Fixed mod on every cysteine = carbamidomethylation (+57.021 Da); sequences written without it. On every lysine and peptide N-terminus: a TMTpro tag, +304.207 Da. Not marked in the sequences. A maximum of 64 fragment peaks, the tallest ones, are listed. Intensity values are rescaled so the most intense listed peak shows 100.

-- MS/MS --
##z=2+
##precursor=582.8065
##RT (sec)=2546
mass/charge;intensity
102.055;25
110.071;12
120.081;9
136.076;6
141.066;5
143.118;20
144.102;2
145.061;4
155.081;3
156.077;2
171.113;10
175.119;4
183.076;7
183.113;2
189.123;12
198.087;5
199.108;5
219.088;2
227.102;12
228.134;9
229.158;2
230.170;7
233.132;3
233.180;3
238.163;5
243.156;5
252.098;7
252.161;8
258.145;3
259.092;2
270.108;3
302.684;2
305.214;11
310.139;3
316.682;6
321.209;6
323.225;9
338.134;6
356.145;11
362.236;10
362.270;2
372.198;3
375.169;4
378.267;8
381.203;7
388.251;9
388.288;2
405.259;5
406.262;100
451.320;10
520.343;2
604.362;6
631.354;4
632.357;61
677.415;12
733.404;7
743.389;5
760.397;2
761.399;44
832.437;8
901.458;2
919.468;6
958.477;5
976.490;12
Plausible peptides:
#1 TPEEASGLG (prob. 99%)
PTMs: only the fixed ones
Chemical formula: C43[13C]7H82N10[15N]2O19
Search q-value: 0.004
Protein match: Protein capicua homolog (CIC, Q96RK0)
Position in protein: 143-151
Neutral mass: 1163.598 Da
Marked peaks: 189.12 [y(2) +LG], 406.26 [b(1) +T], 632.36 [b(3) +PE], 761.40 [b(4) +E], 832.44 [b(5) +A], 919.47 [b(6) +S], 976.49 [b(7) +G], 171.11 [y(2)-H2O], 228.13 [y(3)-H2O], 743.39 [b(4)-H2O], 901.46 [b(6)-H2O], 958.48 [b(7)-H2O], 378.27 [a(1)], 604.36 [a(3)], 733.40 [a(4)], 145.06 [int. SG], 199.11 [int. PE-CO], 227.10 [int. PE], 258.15 [int. SGL], 259.09 [int. EE], 338.13 [int. PEE-H2O], 356.15 [int. PEE], 102.06 [immonium E], 305.21 [whole tag]

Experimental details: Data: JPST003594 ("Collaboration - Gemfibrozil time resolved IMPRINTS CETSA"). The sample was sourced from Homo sapiens. The sample: strain: PC3; fraction: 18. The proteins underwent trypsin digestion. The instrument in this experiment was Q Exactive; ions were fragmented by HCD.